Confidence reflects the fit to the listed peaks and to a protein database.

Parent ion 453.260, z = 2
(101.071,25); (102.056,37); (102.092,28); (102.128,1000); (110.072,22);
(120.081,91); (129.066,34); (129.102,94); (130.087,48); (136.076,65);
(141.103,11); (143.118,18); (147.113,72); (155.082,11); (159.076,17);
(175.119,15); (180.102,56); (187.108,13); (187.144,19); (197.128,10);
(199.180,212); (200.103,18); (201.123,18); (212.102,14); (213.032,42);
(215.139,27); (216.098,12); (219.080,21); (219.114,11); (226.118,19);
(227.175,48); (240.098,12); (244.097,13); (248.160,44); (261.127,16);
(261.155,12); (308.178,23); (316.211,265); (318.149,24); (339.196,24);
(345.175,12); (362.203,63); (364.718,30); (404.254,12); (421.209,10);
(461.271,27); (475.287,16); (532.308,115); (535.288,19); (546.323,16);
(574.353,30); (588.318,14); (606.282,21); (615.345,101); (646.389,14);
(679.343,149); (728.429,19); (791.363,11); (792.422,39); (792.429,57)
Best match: ILM[Oxidation]AVNTK
Confidence in the match: 99%
Formula: C39H72N10O12S
Theoretical neutral mass: 904.5052 Da
Explained intensity: 33%
Bond coverage: 7 of 7
From protein: Membrane-associated progesterone receptor component 2 (pgrmc2, Q7SZC7)
Location: 97-104
Measured neutral mass: 904.505 Da
Residues whose order the peaks leave open: none
Peak annotations:
(101.071,25) [unassigned]; (102.056,37) [unassigned]; (102.092,28) [unassigned]; (102.128,1000) [unassigned]; (110.072,22) [unassigned];
(120.081,91) [unassigned]; (129.066,34) [unassigned]; (129.102,94) [y(1)-18]; (130.087,48) [y(1)-17]; (136.076,65) [unassigned];
(141.103,11) [unassigned]; (143.118,18) [unassigned]; (147.113,72) [y(1)]; (155.082,11) [unassigned]; (159.076,17) [unassigned];
(175.119,15) [unassigned]; (180.102,56) [unassigned]; (187.108,13) [unassigned]; (187.144,19) [unassigned]; (197.128,10) [unassigned];
(199.180,212) [a(2)]; (200.103,18) [unassigned]; (201.123,18) [unassigned]; (212.102,14) [unassigned]; (213.032,42) [unassigned];
(215.139,27) [unassigned]; (216.098,12) [unassigned]; (219.080,21) [unassigned]; (219.114,11) [unassigned]; (226.118,19) [unassigned];
(227.175,48) [b(2)]; (240.098,12) [unassigned]; (244.097,13) [unassigned]; (248.160,44) [y(2)]; (261.127,16) [unassigned];
(261.155,12) [unassigned]; (308.178,23) [unassigned]; (316.211,265) [unassigned]; (318.149,24) [internal M[Oxidation]AV]; (339.196,24) [unassigned];
(345.175,12) [y(3)-17]; (362.203,63) [y(3)]; (364.718,30) [unassigned]; (404.254,12) [unassigned]; (421.209,10) [unassigned];
(461.271,27) [y(4)]; (475.287,16) [unassigned]; (532.308,115) [y(5)]; (535.288,19) [unassigned]; (546.323,16) [unassigned];
(574.353,30) [unassigned]; (588.318,14) [unassigned]; (606.282,21) [unassigned]; (615.345,101) [y(6)-64]; (646.389,14) [unassigned];
(679.343,149) [y(6)]; (728.429,19) [y(7)-64]; (791.363,11) [unassigned]; (792.422,39) [unassigned]; (792.429,57) [y(7)]

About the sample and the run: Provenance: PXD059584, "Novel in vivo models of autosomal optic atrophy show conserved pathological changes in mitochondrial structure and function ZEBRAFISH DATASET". The sample was prepared from Danio rerio. The study tests how loss of Opa1, the gene behind autosomal optic atrophy, affects mitochondrial proteins in vivo, using zebrafish opa1 crispant larvae. Heads of opa1 crispant and buffer-injected control larvae at about 123 hours post fertilisation were compared by label-free proteomics. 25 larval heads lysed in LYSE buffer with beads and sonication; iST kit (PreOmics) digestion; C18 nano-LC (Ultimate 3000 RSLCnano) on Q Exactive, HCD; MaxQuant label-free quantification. Recorded for this sample: material: larval heads. Proteolytic enzyme: trypsin. The peptides were measured on Q Exactive. The peak lists were processed by MaxQuant, which moves fragments of known charge to their 1+ m/z.